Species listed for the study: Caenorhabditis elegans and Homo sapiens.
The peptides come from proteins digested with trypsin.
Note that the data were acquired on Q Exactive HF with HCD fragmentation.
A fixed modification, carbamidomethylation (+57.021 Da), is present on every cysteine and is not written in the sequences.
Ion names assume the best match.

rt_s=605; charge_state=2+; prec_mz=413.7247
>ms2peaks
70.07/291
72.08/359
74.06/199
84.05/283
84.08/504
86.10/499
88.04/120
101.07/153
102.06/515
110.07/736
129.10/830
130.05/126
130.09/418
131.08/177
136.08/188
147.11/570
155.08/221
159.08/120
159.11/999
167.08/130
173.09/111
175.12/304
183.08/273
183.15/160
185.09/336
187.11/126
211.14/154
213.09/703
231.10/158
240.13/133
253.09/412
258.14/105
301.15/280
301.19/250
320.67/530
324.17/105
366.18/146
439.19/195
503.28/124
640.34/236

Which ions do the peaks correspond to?
147.11	y1 +K
503.28	y4 +DLQ
640.34	y5 +H
320.67	y5++
187.11	b2 +SV
324.17	b3 +H
439.19	b4 +D
129.10	y1-H2O
130.09	y1-NH3
258.14	y2-NH3
159.11	a2
253.09	int HD
366.18	int HDL
72.08	imm V
84.05	imm Q-NH3
84.08	imm K-NH3
86.10	imm L/I
88.04	imm D
101.07	imm Q
110.07	imm H

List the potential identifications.
SVHDLQK (confidence 98%)

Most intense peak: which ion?
The identity of the m/z 159.11 peak is a2: the first 2 residues (SV), charge 1+, minus CO.